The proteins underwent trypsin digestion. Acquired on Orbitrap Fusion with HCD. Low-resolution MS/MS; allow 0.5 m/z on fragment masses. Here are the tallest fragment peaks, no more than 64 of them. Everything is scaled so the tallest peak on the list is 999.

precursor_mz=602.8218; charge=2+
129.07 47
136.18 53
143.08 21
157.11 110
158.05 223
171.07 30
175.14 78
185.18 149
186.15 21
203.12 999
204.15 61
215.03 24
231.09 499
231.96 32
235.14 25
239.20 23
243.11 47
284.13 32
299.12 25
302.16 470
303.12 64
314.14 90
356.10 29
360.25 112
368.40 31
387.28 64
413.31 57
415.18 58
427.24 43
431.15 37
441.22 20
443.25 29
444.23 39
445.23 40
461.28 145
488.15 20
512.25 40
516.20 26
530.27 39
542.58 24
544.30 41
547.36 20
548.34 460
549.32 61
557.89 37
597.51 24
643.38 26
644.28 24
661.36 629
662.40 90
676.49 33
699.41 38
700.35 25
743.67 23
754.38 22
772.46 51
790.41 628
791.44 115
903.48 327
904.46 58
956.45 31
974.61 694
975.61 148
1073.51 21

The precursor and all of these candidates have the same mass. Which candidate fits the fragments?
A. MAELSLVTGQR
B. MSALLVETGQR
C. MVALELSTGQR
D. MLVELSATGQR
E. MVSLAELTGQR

Best fit: C

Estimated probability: 99%
Marked peaks:
mz,ion
203.12,a2
974.61,y9
661.36,y6
790.41,y7
231.09,b2
302.16,b3
548.34,y5
903.48,y8
158.05,y1-17
975.61,y9+i
461.28,y4
791.44,y7+i
360.25,y3
157.11,y1-18
662.40,y6+i
175.14,y1
387.28,a4
549.32,y5+i
415.18,b4
904.46,y8+i
772.46,y7-18
544.30,b5
530.27,y5-18
444.23,y4-17
284.13,b3-18
956.45,y9-18
643.38,y6-18
1073.51,y10